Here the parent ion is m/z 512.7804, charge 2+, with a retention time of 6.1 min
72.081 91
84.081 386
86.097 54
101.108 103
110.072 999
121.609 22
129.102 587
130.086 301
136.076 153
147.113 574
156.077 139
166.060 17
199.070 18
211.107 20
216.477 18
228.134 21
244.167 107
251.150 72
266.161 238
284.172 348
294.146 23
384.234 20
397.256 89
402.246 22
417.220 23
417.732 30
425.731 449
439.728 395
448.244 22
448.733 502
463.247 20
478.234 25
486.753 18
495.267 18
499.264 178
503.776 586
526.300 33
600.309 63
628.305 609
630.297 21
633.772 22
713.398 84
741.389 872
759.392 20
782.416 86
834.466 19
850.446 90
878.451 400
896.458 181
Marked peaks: 110.072 imm H; 741.389 b6; 628.305 b5; 129.102 y1-H2O; 503.776 p-H2O++; 147.113 y1; 878.451 b7; 439.728 b7++; 84.081 imm K-NH3; 284.172 y2; 130.086 y1-NH3; 266.161 y2-H2O; 499.264 b4; 101.108 imm K; 72.081 imm V; 397.256 y3; 713.398 a6; 251.150 int(IH); 600.309 a5; 86.097 imm L/I; 526.300 y4; 228.134 b2; 384.234 b3; 463.247 y7++; 211.107 b2-NH3
Candidate peptides:
  VQRDEIHK	0.99
Chemical formula: C43H73N15O14
Monoisotopic mass: 1023.5461 Da
Precursor error: +0.1 ppm
Backbone bonds with an ion: 7 of 7
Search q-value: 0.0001
Protein: Beta-ureidopropionase (100113520, A0A7M7G525)
Residues: 85-92
Protein's organism: Nasonia vitripennis
Neutral mass: 1023.546 Da
Residues the ladder does not order: none

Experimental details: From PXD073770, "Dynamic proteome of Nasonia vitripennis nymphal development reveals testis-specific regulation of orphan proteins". Taxon: Nasonia vitripennis. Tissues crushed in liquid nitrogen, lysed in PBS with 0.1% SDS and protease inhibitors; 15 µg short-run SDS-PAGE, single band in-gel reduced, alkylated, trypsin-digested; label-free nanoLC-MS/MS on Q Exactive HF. enzyme=trypsin. Instrument used: Q Exactive HF.